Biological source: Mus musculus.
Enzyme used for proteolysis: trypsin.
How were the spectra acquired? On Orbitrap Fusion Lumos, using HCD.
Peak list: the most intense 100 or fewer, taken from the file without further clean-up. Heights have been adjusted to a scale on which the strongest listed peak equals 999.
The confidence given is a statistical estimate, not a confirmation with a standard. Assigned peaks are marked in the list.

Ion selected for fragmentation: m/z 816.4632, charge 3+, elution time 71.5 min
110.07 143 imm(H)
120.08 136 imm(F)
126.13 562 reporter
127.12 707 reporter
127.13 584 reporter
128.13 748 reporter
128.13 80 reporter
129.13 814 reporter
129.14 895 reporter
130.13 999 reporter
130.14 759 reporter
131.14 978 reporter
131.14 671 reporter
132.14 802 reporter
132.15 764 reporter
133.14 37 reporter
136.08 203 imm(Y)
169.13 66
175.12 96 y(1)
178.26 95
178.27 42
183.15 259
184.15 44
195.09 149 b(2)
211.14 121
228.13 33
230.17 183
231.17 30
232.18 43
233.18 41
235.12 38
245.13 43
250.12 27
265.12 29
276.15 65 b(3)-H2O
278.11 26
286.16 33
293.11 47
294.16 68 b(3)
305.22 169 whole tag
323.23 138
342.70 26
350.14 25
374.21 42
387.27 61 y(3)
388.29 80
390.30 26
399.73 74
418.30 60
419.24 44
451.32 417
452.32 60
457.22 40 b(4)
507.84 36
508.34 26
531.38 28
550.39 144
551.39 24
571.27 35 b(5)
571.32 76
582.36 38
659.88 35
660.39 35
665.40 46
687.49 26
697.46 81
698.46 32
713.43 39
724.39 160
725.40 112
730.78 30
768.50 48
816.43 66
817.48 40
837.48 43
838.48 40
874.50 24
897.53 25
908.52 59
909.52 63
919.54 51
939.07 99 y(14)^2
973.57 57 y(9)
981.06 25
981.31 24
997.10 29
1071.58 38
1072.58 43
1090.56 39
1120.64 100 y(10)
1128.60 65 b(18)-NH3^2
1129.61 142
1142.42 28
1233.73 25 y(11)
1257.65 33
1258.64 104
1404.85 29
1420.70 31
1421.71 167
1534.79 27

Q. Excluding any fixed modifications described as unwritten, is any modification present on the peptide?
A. Yes. On the peptide: a TMTpro tag on K8.

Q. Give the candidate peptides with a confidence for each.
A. HGVYNPNK(tmtpro)IFGVTTLDIVR
Reliability: very strong, 99%

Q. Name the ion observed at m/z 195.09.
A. The signal at m/z 195.09 is annotated b(2): the first 2 residues (HG), charge 1+.